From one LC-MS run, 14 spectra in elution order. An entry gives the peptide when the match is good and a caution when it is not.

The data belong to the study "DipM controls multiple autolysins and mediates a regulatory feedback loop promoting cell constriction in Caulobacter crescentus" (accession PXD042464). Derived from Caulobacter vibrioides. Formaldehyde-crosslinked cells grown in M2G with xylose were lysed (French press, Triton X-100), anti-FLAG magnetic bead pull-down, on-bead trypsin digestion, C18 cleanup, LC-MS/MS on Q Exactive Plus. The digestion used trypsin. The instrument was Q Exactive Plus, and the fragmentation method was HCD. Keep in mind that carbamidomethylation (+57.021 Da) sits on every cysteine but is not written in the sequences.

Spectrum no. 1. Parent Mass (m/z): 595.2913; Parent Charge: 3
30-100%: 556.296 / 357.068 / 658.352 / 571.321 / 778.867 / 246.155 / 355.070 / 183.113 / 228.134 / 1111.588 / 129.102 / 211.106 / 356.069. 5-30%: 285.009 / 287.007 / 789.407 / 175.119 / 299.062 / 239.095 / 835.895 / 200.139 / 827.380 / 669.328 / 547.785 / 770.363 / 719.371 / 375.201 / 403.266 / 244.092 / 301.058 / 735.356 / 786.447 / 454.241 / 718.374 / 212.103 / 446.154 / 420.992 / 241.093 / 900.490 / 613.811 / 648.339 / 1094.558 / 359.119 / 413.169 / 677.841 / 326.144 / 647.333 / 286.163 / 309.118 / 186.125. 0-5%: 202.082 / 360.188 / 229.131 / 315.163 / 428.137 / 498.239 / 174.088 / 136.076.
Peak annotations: {"174.088": "int NS-CO", "175.119": "y1", "200.139": "a2", "202.082": "int NS", "211.106": "b2-NH3", "212.103": "int PN", "228.134": "b2", "229.131": "y2-NH3", "244.092": "int DQ", "246.155": "y2", "286.163": "y5²⁺", "315.163": "b3", "326.144": "int PNN", "359.119": "int DQD", "375.201": "y3", "413.169": "b4-NH3", "446.154": "int SDQD", "454.241": "int PNNK", "547.785": "y10-NH3²⁺", "556.296": "y10²⁺", "571.321": "y5", "613.811": "y11²⁺", "658.352": "y6", "669.328": "y12-NH3²⁺", "677.841": "y12²⁺", "735.356": "y13²⁺", "770.363": "y14-NH3²⁺", "778.867": "y14²⁺", "786.447": "y7", "827.380": "y15-NH3²⁺", "835.895": "y15²⁺", "900.490": "y8", "1094.558": "y10-NH3", "1111.588": "y10"}
Likeliest peptide: LNSDQDPNNKSPVEAR
Confidence in the match: very strong, 99%
Modified residues: none
Error: +1.4 ppm
Bond coverage: 13 of 15
Observed mass: 1782.852 Da

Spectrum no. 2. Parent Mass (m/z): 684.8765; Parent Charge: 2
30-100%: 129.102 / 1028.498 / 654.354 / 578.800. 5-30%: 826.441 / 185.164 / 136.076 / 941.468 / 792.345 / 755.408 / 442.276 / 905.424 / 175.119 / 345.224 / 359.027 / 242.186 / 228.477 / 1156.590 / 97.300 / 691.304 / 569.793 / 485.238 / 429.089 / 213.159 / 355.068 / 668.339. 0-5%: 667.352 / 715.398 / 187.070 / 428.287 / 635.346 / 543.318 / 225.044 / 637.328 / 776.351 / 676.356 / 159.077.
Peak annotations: {"159.077": "int DA-CO", "175.119": "y1", "185.164": "a2", "187.070": "int DA", "213.159": "b2", "242.186": "int LK", "345.224": "y3", "428.287": "b4", "543.318": "b5", "569.793": "y11-H2O²⁺", "578.800": "y11²⁺", "635.346": "y12²⁺", "637.328": "y6-NH3", "654.354": "y6", "715.398": "b7", "755.408": "y7", "826.441": "y8", "941.468": "y9", "1028.498": "y10", "1156.590": "y11"}
Likeliest peptide: VLKSDATPPDVAR
Confidence in the match: very strong, 99%
Modified residues: none
Error: -1.8 ppm
Bond coverage: 9 of 12
Observed mass: 1367.738 Da

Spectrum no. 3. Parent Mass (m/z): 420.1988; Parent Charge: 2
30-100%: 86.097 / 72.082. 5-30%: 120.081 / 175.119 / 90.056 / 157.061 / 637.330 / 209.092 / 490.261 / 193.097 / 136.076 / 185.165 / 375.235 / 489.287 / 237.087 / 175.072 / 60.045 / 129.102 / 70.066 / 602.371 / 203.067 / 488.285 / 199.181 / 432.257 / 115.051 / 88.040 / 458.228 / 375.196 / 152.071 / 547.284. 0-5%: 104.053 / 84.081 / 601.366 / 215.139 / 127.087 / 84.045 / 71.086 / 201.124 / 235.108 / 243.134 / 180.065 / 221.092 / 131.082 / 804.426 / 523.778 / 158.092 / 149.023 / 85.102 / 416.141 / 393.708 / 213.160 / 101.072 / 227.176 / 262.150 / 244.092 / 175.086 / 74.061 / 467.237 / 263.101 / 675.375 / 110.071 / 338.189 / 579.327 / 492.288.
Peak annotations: {"60.045": "a1", "86.097": "L/I immonium", "88.040": "D immonium", "120.081": "F immonium", "158.092": "y1-NH3", "175.072": "a2", "175.119": "y1", "201.124": "int SL", "203.067": "b2", "235.108": "int DF-CO", "263.101": "int DF", "375.235": "y3", "490.261": "y4", "637.330": "y5"}
Likeliest peptide: SDFDSLR
Confidence in the match: very strong, 98%
Modified residues: none
Error: +1.1 ppm
Bond coverage: 4 of 6
Observed mass: 838.383 Da

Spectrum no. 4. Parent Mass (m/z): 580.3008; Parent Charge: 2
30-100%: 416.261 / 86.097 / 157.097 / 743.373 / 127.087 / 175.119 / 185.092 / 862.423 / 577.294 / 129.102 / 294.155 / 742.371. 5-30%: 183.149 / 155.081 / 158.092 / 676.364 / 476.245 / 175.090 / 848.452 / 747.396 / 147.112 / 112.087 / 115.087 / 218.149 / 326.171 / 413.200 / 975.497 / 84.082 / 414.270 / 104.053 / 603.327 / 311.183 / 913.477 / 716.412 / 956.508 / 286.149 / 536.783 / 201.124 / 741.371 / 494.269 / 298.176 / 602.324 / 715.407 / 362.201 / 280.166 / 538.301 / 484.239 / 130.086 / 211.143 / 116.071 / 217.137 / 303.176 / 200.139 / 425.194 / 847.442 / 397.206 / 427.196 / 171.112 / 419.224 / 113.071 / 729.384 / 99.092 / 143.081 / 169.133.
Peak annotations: {"84.082": "K-NH3 immonium", "86.097": "L/I immonium", "129.102": "y1-H2O", "130.086": "y1-NH3", "147.112": "y1", "157.097": "a2", "185.092": "b2", "200.139": "y2-H2O", "201.124": "y2-NH3", "218.149": "y2", "280.166": "b3-H2O", "298.176": "b3", "326.171": "int PLD", "362.201": "y4", "397.206": "int PLDA", "413.200": "b4", "419.224": "y5", "476.245": "y6", "484.239": "b5", "536.783": "y12²⁺", "577.294": "y7", "676.364": "y8", "729.384": "y9-H2O", "741.371": "b8", "747.396": "y9", "862.423": "y10", "975.497": "y11"}
Likeliest peptide: SPLDAVTGGGSAK
Confidence in the match: very strong, 99%
Modified residues: none
Error: -0.9 ppm
Bond coverage: 11 of 12
Observed mass: 1158.587 Da

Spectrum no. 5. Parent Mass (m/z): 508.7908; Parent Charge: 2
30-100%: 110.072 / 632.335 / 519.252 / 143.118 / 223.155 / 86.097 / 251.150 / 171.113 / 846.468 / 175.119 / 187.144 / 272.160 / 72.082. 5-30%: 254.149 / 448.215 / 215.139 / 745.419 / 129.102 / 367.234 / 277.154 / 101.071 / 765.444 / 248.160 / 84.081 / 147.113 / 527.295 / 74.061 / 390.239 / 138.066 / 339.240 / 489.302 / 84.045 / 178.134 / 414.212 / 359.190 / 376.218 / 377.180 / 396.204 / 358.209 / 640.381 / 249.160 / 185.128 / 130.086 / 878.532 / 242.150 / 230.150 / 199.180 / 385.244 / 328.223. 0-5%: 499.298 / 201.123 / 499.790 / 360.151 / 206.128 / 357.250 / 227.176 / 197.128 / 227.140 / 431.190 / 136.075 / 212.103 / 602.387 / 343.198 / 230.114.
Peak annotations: {"72.082": "V immonium", "74.061": "T immonium", "86.097": "L/I immonium", "143.118": "a2", "171.113": "b2", "175.119": "y1", "185.128": "int IA", "187.144": "int TL-CO", "197.128": "int TL-H2O", "199.180": "int LI-CO", "201.123": "int VT", "212.103": "int AAS-H2O", "215.139": "int TL", "227.176": "int LI", "230.114": "int AAS", "254.149": "b3-H2O", "272.160": "b3", "328.223": "int TLI", "343.198": "int IAAS", "357.250": "a4", "360.151": "y3-NH3", "367.234": "b4-H2O", "377.180": "y3", "385.244": "b4", "431.190": "y4-NH3", "448.215": "y4", "499.790": "precursor-H2O²⁺", "519.252": "y5", "632.335": "y6", "745.419": "y7", "846.468": "y8"}
Likeliest peptide: AVTLIAASDR
Confidence in the match: very strong, 99%
Modified residues: none
Error: +0.8 ppm
Bond coverage: 7 of 9
Observed mass: 1015.567 Da

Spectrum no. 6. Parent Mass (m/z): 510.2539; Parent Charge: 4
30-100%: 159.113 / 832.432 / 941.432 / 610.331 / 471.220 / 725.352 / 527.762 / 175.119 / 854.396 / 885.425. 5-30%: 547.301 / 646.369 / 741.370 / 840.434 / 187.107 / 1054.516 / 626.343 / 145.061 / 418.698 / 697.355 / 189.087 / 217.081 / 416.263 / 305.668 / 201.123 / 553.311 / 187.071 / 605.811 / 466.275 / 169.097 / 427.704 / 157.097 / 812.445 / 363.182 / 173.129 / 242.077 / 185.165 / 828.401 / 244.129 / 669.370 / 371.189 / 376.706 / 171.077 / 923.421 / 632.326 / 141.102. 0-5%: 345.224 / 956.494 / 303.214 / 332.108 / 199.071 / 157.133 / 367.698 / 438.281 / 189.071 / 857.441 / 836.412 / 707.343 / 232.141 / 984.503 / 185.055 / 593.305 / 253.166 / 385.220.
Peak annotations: {"141.102": "int PA-CO", "145.061": "b2", "157.097": "int GV", "169.097": "int PA", "173.129": "int LS-CO", "175.119": "y1", "189.071": "int MG", "189.087": "int SE-CO", "199.071": "int SE-H2O", "201.123": "int LS", "217.081": "int SE", "242.077": "b3-H2O", "303.214": "y2", "305.668": "y5²⁺", "332.108": "int SED", "363.182": "y6²⁺", "385.220": "int DLR", "418.698": "y7-H2O²⁺", "427.704": "y7²⁺", "438.281": "int LRPA", "466.275": "y3", "471.220": "y8²⁺", "527.762": "y9²⁺", "553.311": "y4", "593.305": "y5-NH3", "605.811": "y11²⁺", "610.331": "y5", "669.370": "a7", "697.355": "b7", "707.343": "y6-H2O", "725.352": "y6", "828.401": "b8", "854.396": "y7", "885.425": "b9", "923.421": "y8-H2O", "941.432": "y8", "956.494": "a10", "984.503": "b10", "1054.516": "y9"}
Likeliest peptide: GSDLRPAMGVLSEDGSYKR
Confidence in the match: very strong, 99%
Modified residues: none
Error: -4.1 ppm
Bond coverage: 13 of 18
Observed mass: 2036.986 Da

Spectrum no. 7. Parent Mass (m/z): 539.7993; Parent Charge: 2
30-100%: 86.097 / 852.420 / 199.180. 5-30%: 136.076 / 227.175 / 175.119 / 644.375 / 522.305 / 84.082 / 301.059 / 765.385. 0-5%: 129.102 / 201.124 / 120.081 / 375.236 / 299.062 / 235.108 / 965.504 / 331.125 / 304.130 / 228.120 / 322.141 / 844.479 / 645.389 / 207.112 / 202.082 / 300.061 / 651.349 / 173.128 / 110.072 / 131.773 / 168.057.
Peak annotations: {"86.097": "L/I immonium", "120.081": "F immonium", "173.128": "int LS-CO", "175.119": "y1", "199.180": "a2", "201.124": "int LS", "202.082": "int SN", "207.112": "int FS-CO", "227.175": "b2", "235.108": "int FS", "331.125": "int SNE", "375.236": "y3", "522.305": "y4", "651.349": "y5", "765.385": "y6", "852.420": "y7", "965.504": "y8"}
Likeliest peptide: LLSNEFSLR
Confidence in the match: very strong, 99%
Modified residues: none
Error: +2.0 ppm
Bond coverage: 7 of 8
Observed mass: 1077.584 Da

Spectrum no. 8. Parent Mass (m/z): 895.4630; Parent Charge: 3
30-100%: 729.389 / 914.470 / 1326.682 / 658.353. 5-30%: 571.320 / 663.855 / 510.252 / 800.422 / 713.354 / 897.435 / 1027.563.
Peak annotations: {"571.320": "y5", "658.353": "y6", "663.855": "y13²⁺", "729.389": "y7", "800.422": "y8", "897.435": "y9-NH3", "914.470": "y9", "1027.563": "y10"}
Likeliest peptide: VSTQDGVATVTLADPTTLNAASPEVAR
Confidence in the match: strong, 90%
Modified residues: none
Error: +0.3 ppm
Bond coverage: 7 of 26
Observed mass: 2683.367 Da

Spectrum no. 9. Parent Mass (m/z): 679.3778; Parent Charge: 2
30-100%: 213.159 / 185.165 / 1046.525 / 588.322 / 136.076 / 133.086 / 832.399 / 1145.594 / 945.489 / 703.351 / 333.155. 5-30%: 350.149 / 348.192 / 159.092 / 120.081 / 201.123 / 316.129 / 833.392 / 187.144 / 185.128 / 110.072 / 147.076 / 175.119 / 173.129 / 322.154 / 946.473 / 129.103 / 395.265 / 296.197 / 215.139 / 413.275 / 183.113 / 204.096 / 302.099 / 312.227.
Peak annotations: {"159.092": "W immonium", "173.129": "int VT-CO", "175.119": "y1", "183.113": "int VT-H2O", "185.165": "a2", "187.144": "int TL-CO", "201.123": "int VT", "213.159": "b2", "215.139": "int TL", "302.099": "int EDG", "312.227": "b3", "395.265": "b4-H2O", "413.275": "b4", "588.322": "y5", "703.351": "y6", "832.399": "y7", "1046.525": "y9", "1145.594": "y10"}
Likeliest peptide: LVVTLEDGAVWR
Confidence in the match: very strong, 99%
Modified residues: none
Error: +0.7 ppm
Bond coverage: 7 of 11
Observed mass: 1356.741 Da

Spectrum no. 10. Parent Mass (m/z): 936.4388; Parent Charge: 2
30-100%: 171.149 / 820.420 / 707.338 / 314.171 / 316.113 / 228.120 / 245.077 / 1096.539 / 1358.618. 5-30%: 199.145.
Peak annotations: {"171.149": "a2", "199.145": "b2", "245.077": "int DE", "314.171": "b3", "316.113": "int DEA", "707.338": "y6", "820.420": "y7", "1096.539": "y9", "1358.618": "y11"}
Likeliest peptide: VVDEADFFEISSEWAK
Confidence in the match: strong, 90%
Modified residues: none
Error: +0.3 ppm
Bond coverage: 6 of 15
Observed mass: 1870.863 Da

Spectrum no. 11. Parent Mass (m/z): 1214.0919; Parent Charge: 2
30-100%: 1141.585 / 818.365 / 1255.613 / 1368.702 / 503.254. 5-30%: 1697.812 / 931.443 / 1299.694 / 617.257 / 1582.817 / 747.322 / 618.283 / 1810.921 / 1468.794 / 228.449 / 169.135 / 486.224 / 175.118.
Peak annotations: {"175.118": "y1", "486.224": "y4-NH3", "503.254": "y4", "617.257": "b6", "618.283": "y5", "747.322": "y6", "818.365": "y7", "931.443": "y8", "1141.585": "y10", "1255.613": "y11", "1368.702": "y12", "1582.817": "y14", "1697.812": "y15", "1810.921": "y16"}
Likeliest peptide: IMEGDALDDVINPLIAEDQAER
Confidence in the match: very strong, 99%
Modified residues: none
Error: +2.4 ppm
Bond coverage: 12 of 21
Observed mass: 2426.169 Da

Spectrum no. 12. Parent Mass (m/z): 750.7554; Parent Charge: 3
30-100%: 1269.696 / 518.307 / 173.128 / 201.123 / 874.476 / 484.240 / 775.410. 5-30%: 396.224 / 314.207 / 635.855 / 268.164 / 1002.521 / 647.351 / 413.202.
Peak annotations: {"173.128": "a2", "201.123": "b2", "268.164": "int IPG", "314.207": "b3", "396.224": "int PGLQ", "413.202": "int PSEV", "484.240": "int PSEVA", "518.307": "y4", "647.351": "y5", "775.410": "y6", "874.476": "y7", "1269.696": "y11"}
Likeliest peptide: TVLAPSEVAIPGLQVQEPVFR
Confidence in the match: strong, 90%
Modified residues: none
Error: +1.1 ppm
Bond coverage: 7 of 20
Observed mass: 2249.244 Da

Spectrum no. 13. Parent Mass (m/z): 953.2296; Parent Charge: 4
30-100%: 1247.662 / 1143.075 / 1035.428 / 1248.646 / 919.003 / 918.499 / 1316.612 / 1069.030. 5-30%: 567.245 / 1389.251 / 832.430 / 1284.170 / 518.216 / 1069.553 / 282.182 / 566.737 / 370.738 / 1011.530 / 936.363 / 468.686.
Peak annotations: {"282.182": "int PLA", "468.686": "b8²⁺", "518.216": "b9²⁺", "566.737": "b10²⁺", "918.499": "y15²⁺", "919.003": "y15²⁺ M+1", "936.363": "b8", "1011.530": "y17²⁺", "1035.428": "b9", "1069.030": "y18²⁺", "1247.662": "y21²⁺", "1316.612": "b12"}
Likeliest peptide: HHGETVCDVPLAPLFDDAPLYDRPWVQPALQPR
Confidence in the match: weak, 60%
Observed mass: 3808.889 Da

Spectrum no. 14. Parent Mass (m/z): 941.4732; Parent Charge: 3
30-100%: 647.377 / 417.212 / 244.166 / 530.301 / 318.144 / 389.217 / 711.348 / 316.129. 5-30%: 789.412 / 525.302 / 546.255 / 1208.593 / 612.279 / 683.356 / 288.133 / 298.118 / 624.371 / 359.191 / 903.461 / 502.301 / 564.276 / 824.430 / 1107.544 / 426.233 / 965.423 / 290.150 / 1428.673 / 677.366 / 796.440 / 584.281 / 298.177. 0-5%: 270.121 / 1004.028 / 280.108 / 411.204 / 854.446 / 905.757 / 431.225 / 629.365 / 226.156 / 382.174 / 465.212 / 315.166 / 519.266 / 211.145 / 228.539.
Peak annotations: {"226.156": "y2-H2O", "244.166": "y2", "288.133": "a2", "298.118": "b2-H2O", "298.177": "int PLS", "315.166": "int SQV", "316.129": "b2", "359.191": "y3", "411.204": "b3-H2O", "426.233": "int PLSQ", "431.225": "int PYAV", "525.302": "int PLSQV", "546.255": "int PYAVD", "624.371": "int PLSQVV", "789.412": "y7", "854.446": "b7", "903.461": "y8", "1107.544": "y10", "1208.593": "y11", "1428.673": "y13"}
Likeliest peptide: EWLPLSQVVSGPTGYTGFNPYAVDPK
Confidence in the match: strong, 90%
Modified residues: none
Error: +0.5 ppm
Bond coverage: 9 of 25
Observed mass: 2821.398 Da